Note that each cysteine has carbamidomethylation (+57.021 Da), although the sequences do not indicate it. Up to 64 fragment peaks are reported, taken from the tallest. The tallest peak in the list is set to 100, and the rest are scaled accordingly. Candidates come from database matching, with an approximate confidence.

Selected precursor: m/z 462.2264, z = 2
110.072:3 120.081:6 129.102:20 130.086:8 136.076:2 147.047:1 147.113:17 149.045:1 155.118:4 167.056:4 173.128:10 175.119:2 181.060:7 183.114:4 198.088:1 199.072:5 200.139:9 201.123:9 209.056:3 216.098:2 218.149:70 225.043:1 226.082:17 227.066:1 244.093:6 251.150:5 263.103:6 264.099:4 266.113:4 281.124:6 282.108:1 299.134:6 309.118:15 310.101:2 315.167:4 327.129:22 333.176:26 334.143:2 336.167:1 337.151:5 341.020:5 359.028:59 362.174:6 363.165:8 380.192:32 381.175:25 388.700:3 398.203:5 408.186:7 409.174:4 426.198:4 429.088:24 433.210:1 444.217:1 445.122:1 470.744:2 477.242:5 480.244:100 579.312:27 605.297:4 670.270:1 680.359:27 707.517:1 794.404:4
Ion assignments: y_1 +K 147.113 | y_2 +A 218.149 | y_3 +D 333.176 | y_4 +F 480.244 | y_5 +V 579.312 | y_6 +T 680.359 | y_7 +N 794.404 | b_2 +Q[Deamidated]N 244.093 | y_1-H2O 129.102 | y_1-NH3 130.086 | y_2-H2O 200.139 | y_2-NH3 201.123 | y_3-H2O 315.167 | y_7-H2O²⁺ 388.700 | b_2-H2O 226.082 | b_2-NH3 227.066 | b_3-H2O 327.129 | b_4-H2O 426.198 | a_2 216.098 | int FD 263.103 | int VFDA 433.210 | F immonium 120.081
Peptide: Q[Deamidated]NTVFDAK
Conf.: secure, 98%
Modified residues: deamidation on Q1; Calculated monoisotopic mass: 922.4396 Da; Error: -1.5 ppm

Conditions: The sample was sourced from Homo sapiens. Method used for fragmentation: HCD.